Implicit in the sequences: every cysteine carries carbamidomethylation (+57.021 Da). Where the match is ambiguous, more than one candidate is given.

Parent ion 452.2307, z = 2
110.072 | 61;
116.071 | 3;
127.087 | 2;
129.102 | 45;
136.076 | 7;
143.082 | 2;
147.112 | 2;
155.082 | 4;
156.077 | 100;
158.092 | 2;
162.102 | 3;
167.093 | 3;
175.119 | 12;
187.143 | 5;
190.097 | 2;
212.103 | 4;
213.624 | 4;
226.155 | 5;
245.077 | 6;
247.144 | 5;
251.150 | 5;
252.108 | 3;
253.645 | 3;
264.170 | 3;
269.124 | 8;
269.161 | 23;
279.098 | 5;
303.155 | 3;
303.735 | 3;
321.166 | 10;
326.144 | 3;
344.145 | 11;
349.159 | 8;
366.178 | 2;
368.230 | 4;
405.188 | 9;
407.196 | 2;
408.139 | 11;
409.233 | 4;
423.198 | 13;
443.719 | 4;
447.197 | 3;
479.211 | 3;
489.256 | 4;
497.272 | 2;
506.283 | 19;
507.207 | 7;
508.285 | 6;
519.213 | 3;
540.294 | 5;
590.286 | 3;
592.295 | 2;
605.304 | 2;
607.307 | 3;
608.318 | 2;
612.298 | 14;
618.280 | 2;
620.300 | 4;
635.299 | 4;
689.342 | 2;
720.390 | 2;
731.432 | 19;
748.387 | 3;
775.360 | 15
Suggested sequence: KYDEVLH
Estimated confidence: firm
Elemental formula: C41H62N10O13 | Share of listed intensity explained: 55% | Protein: Coatomer subunit alpha (COPA, P53621) | Protein's organism: Homo sapiens | Neutral mass: 902.447 Da | Cleavage: one end was not made by the enzyme | Order taken from the database: none
Identified fragments: y(1) at 156.077; immonium H at 110.072; y(2) at 269.161; y(6) at 775.360; y(5) at 612.298; internal DEV at 344.145; internal YDE at 408.139; immonium Y at 136.076; internal YDEV at 507.207; internal DE at 245.077; y(2)-H2O at 251.150; internal YD at 279.098; b(5) at 635.299; parent-NH3^2+ at 443.719; y(3) at 368.230; b(6) at 748.387; b(4)-NH3 at 519.213; a(5) at 607.307; a(2) at 264.170; b(3) at 407.196; y(4) at 497.272; b(5)-NH3 at 618.280; a(6) at 720.390

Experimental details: Taxonomy: Homo sapiens. Recorded for this sample: material: nuclear extract; genotype: doxycycline-inducible 3xFlag-VCX3A; extract: anti-Flag immunoprecipitate. Peptides were generated by digestion with trypsin. The fragmentation method was HCD, and the measurements were made on Q Exactive HF.